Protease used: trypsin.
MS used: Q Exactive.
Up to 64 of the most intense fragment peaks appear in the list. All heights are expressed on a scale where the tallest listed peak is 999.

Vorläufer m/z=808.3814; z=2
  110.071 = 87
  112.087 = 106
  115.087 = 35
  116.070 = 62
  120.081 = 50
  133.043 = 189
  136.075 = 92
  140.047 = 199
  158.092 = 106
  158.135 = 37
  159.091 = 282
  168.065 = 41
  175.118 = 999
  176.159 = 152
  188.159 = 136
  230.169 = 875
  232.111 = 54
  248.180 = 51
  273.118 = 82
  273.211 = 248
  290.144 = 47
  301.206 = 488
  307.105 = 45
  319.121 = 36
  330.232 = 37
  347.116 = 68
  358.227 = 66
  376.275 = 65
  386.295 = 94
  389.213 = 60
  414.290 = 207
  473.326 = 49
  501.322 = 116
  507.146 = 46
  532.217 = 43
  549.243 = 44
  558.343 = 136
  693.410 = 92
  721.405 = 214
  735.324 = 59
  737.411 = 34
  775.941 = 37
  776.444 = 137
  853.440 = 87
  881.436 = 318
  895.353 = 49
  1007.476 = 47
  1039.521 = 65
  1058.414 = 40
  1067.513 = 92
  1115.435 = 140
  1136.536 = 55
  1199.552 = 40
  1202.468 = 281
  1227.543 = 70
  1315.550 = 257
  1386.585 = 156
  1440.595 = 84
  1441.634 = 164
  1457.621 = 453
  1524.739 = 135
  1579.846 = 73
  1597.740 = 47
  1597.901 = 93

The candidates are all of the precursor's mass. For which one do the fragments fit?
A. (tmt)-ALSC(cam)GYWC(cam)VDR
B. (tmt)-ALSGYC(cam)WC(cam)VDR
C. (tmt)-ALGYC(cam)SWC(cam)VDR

Answer: B, (tmt)-ALSGYC(cam)WC(cam)VDR. Series b and y, matched ions: 15 for A, 19 for B and 13 for C.

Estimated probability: 99%
Assignments: 112.087 is immonium R-NH3, 133.043 is immonium C(cam), 136.075 is immonium Y, 158.092 is y(1)-NH3, 159.091 is immonium W, 175.118 is y(1), 230.169 is whole tag, 273.118 is y(2)-NH3, 273.211 is a(1), 290.144 is y(2), 301.206 is b(1), 319.121 is internal C(cam)W-CO, 347.116 is internal C(cam)W, 386.295 is a(2), 389.213 is y(3), 414.290 is b(2), 473.326 is a(3), 501.322 is b(3), 507.146 is internal C(cam)WC(cam), 532.217 is y(4)-NH3, 549.243 is y(4), 558.343 is b(4), 693.410 is a(5), 721.405 is b(5), 735.324 is y(5), 853.440 is a(6), 881.436 is b(6), 895.353 is y(6), 1039.521 is a(7), 1058.414 is y(7), 1067.513 is b(7), 1115.435 is y(8), 1199.552 is a(8), 1202.468 is y(9), 1227.543 is b(8), 1315.550 is y(10), 1441.634 is b(10)